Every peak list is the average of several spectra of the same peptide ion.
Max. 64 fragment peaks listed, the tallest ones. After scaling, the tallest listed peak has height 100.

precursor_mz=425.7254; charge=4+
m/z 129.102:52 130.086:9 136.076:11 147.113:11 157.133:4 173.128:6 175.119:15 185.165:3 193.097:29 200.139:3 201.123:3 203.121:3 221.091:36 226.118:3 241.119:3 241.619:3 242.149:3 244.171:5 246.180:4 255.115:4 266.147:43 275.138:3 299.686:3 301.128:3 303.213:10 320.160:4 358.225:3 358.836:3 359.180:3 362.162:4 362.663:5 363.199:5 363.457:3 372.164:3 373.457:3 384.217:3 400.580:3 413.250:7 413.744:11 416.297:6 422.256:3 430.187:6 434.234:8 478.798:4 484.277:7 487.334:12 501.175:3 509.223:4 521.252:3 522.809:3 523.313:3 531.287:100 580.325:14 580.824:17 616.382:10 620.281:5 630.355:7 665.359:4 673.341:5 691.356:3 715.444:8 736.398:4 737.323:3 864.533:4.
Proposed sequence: M(ox)THDN(deam)KLQVEAIKR
Posterior probability: 0.99
Modified residues: oxidation on M1 and deamidation on N5; Intensity explained: 17%; Order not fixed by the main ion series: M1-D4, N5-K6
Assignments:
m/z 129.102:52[none] 130.086:9[none] 136.076:11[none] 147.113:11[none] 157.133:4[none] 173.128:6[none] 175.119:15[y1] 185.165:3[none] 193.097:29[none] 200.139:3[y3-NH3++] 201.123:3[none] 203.121:3[none] 221.091:36[none] 226.118:3[none] 241.119:3[none] 241.619:3[none] 242.149:3[none] 244.171:5[y4++] 246.180:4[none] 255.115:4[none] 266.147:43[none] 275.138:3[none] 299.686:3[y5-H2O++] 301.128:3[none] 303.213:10[y2] 320.160:4[none] 358.225:3[y6++] 358.836:3[none] 359.180:3[none] 362.162:4[none] 362.663:5[none] 363.199:5[none] 363.457:3[none] 372.164:3[none] 373.457:3[none] 384.217:3[none] 400.580:3[none] 413.250:7[y7-H2O++] 413.744:11[y7-NH3++] 416.297:6[y3] 422.256:3[y7++] 430.187:6[none] 434.234:8[none] 478.798:4[y8++] 484.277:7[none] 487.334:12[y4] 501.175:3[b4] 509.223:4[none] 521.252:3[none] 522.809:3[none] 523.313:3[none] 531.287:100[none] 580.325:14[none] 580.824:17[none] 616.382:10[y5] 620.281:5[none] 630.355:7[none] 665.359:4[none] 673.341:5[none] 691.356:3[none] 715.444:8[y6] 736.398:4[none] 737.323:3[none] 864.533:4[none].

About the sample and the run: Species sampled: Escherichia coli. The spectra were recorded with HCD fragmentation.